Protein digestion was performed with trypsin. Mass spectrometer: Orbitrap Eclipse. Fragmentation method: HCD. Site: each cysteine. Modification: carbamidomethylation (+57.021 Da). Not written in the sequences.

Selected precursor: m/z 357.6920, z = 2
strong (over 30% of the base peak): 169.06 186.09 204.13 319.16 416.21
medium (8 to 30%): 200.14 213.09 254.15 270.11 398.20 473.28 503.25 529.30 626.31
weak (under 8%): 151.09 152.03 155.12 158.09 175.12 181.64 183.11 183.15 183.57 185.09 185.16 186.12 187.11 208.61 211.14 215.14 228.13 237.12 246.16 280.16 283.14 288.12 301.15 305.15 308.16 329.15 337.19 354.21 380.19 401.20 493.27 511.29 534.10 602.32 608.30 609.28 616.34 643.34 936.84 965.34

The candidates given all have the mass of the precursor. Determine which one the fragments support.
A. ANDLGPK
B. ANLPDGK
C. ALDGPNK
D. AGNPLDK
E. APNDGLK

Candidate B.

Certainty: 99%
Assignments:
y2	204.13
y3	319.16
y4	416.21
y4(2+)	208.61
y5	529.30
y6	643.34
b2	186.09
y2-18	186.12
y2-17	187.11
y3-18	301.15
y4-18	398.20
y5-18	511.29
y6-17	626.31
b2-17	169.06
a2	158.09
internal LP-28	183.15
internal PD-28	185.09
internal NL-28	200.14
internal LP	211.14
internal PD	213.09
internal NL	228.13
internal PDG	270.11